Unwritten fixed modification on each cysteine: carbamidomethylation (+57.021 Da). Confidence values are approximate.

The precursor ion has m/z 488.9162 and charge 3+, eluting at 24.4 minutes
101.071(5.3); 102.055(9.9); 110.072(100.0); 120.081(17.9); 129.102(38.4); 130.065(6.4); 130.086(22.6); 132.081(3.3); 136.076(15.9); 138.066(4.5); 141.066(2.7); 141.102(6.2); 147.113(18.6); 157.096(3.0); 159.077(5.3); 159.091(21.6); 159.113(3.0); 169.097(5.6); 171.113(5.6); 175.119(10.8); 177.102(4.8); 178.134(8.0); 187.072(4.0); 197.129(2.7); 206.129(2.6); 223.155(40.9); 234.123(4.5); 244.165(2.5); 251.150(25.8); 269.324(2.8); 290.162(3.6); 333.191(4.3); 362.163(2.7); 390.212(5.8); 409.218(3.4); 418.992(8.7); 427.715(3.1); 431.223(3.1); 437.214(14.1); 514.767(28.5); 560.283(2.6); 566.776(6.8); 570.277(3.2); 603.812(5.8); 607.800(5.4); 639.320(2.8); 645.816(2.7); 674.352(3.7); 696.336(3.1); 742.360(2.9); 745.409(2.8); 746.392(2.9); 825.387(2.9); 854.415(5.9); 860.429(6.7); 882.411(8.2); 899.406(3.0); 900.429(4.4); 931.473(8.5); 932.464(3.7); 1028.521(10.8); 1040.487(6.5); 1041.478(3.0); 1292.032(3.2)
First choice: HLGEPAGGRAEGWK (confidence 99%)
Elemental formula: C64H97N21O19 | Precursor error: -0.1 ppm | Intensity explained: 69% | Neutral mass: 1463.727 Da
Ions assigned:
102.06,immonium E
110.07,immonium H
129.10,y1-H2O
130.09,y1-NH3
141.10,int. PA-CO
147.11,y1
159.08,int. GE-CO
159.09,immonium W
169.10,int. PA
171.11,int. LG
187.07,int. GE
223.16,a2
251.15,b2
290.16,b3-H2O
333.19,y2
390.21,y3
409.22,a4
437.21,b4
514.77,y10++
566.78,b12++
570.28,y11-H2O++
607.80,y12++
746.39,y6
860.43,y8
931.47,y9
1028.52,y10

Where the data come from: Proteolysis: trypsin. Mass spectrometer: Q Exactive. Fragmentation method: HCD.